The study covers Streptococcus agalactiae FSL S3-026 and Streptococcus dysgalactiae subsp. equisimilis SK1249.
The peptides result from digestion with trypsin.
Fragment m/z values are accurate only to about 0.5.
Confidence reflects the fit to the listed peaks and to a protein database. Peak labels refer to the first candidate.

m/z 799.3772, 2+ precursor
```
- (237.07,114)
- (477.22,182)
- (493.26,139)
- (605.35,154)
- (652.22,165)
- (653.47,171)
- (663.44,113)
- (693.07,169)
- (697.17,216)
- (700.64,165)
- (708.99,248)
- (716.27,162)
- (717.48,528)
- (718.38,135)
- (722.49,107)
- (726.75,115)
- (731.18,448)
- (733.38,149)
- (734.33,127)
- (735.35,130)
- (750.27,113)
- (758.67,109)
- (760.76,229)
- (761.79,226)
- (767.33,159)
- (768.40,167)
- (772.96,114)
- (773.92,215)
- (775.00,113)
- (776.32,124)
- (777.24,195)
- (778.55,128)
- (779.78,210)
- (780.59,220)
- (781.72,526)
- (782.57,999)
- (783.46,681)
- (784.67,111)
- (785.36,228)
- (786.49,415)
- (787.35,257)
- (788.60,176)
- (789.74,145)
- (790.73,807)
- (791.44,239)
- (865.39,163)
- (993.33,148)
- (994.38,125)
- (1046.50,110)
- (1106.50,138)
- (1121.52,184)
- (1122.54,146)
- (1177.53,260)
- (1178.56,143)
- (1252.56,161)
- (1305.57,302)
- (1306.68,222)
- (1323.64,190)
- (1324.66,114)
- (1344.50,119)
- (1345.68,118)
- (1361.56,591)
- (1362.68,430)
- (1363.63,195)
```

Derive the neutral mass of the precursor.
Using (m/z − 1.00728) × 2, the mass is 1596.740 Da.

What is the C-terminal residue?
That is lysine (K).

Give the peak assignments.
y(4): 477.22
y(5): 605.35
y(6): 733.38
y(9): 1046.50
y(12): 1361.56
y(13) 2+: 731.18
b(2): 237.07
b(8): 865.39
b(9): 993.33
b(10): 1121.52
b(11): 1252.56
b(12): 1323.64
y(6)-NH3: 716.27
b(7)-H2O: 776.32
b(7)-NH3: 777.24
b(12)-H2O: 1305.57
prec-H2O 2+: 790.73
b(10) 13C: 1122.54
b(12)-H2O 13C: 1306.68
b(12) 13C: 1324.66
y(12) 13C: 1362.68

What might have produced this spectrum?
1) HVNSNNQAQQMAQK [99%]

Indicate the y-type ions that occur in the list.
y4, y5, y6, y9, y12 and y13.

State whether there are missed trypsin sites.
None were missed.